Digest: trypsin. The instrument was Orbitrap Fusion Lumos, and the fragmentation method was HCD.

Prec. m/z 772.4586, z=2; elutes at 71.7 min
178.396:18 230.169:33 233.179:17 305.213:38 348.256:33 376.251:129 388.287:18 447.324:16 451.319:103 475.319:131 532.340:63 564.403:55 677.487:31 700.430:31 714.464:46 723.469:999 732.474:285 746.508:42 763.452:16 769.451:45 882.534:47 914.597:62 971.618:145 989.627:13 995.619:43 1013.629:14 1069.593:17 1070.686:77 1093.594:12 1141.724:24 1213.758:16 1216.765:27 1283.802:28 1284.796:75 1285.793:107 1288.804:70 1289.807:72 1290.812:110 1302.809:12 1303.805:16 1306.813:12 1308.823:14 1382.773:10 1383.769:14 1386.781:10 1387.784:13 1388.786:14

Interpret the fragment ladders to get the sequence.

Precursor neutral mass is 1542.903 Da (m/z 772.4586, charge state 2+).

From a start of water plus a proton (19.018), the y ions read from the C-terminal end:
y1 451.319: +432.301 = K(+304.21)
y2 564.403: +113.084 = L/I
y3 677.487: +113.084 = L/I
y? 1069.593: +392.106 = a gap, left open
From the last y ion to the intact peptide (MH+): 474.32 = maybe A + V, or G + L/I, after taking off the terminal +304.21; order not shown

b ladder, starting at 1.007 for a proton, read from the N-terminus:
b1 376.251: +375.244 = A with the terminal +304.21
b2 475.319: +99.068 = V
b3 532.340: +57.021 = G
b5 700.430: +168.090 = maybe A + P; order not shown
b? 1093.594: +393.164 = a gap, left open
(MH+ - H2O) less the final b ion: 432.31 = K(+304.21)

b 700.430 plus y 677.487 differs from the neutral mass plus two protons by 167.00 = S(+79.97)

These steps get as far as (+304.21)-AVG[168.090]S(+79.97)LLK(+304.21), leaving the gaps open. Read L as L or I.

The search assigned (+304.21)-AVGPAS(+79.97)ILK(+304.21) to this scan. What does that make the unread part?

Gap 168.090 -> PA (168.090)
The whole peptide comes to 1542.903 Da, against 1542.903 measured.

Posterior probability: 99%
Fragment assignments:
305.213	cleaved tag
348.256	a1+
376.251	b1+
447.324	a2+
451.319	y1+
475.319	b2+
532.340	b3+
564.403	y2+
677.487	y3+
700.430	b5+
723.469	precursor-H3PO4++
746.508	y4-H3PO4+
763.452	precursor-H2O++
769.451	b6-H3PO4+
882.534	b7-H3PO4+
914.597	y6-H3PO4+
971.618	y7-H3PO4+
995.619	b8-H3PO4+
1069.593	y7+
1070.686	y8-H3PO4+
1093.594	b8+